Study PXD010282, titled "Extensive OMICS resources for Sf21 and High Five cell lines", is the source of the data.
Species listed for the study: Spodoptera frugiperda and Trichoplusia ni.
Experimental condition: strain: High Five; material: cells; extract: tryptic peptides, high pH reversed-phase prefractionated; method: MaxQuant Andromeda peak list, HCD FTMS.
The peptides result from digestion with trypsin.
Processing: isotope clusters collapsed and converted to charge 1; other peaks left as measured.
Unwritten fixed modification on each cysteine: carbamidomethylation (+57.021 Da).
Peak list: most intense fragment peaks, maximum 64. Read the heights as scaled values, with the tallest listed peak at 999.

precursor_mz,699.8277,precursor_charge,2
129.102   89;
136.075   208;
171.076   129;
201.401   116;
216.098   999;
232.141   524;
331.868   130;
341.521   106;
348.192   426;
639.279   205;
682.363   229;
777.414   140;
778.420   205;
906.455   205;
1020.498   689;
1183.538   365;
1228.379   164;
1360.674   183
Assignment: TNYNESTLQSNK [90%]
Modifications: none | Calculated monoisotopic mass: 1397.6423 Da | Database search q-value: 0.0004 | Residues the ladder does not order: T1-N2, S6-Q9, S10-K12
Fragment assignments: 348.192 [y3] | 777.414 [y7] | 906.455 [y8] | 1020.498 [y9] | 216.098 [b2] | 129.102 [y1-H2O] | 136.075 [imm(Y)]